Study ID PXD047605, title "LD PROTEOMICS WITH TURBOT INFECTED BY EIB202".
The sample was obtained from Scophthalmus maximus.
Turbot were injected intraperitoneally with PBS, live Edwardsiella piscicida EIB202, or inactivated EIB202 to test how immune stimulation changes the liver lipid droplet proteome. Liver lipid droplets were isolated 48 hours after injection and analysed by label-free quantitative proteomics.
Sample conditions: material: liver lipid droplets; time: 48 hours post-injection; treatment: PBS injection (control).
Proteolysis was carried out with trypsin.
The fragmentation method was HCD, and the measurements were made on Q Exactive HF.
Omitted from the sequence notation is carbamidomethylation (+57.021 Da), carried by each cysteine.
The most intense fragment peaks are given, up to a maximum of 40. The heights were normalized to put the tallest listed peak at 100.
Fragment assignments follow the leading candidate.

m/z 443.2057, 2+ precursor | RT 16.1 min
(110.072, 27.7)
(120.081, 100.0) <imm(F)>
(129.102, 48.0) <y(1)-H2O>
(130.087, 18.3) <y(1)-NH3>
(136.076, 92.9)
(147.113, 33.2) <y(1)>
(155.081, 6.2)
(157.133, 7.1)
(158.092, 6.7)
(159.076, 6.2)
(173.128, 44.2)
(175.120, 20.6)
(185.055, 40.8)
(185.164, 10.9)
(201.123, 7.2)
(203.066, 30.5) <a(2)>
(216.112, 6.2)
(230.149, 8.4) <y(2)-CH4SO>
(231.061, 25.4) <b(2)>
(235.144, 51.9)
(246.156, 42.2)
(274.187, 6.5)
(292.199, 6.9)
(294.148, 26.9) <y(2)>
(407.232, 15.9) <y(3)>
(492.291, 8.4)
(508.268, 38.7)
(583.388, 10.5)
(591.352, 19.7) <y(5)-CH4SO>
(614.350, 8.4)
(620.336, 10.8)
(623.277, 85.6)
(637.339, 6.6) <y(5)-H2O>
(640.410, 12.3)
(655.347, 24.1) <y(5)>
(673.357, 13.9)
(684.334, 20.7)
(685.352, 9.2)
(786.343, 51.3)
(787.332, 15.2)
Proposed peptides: {"DDFTIM[Oxidation]K": "secure"}
Modifications: oxidation on M6 | Molecular formula: C38H60N8O14S | Monoisotopic mass: 884.3950 Da | Share of listed intensity explained: 35% | Measured neutral mass: 884.397 Da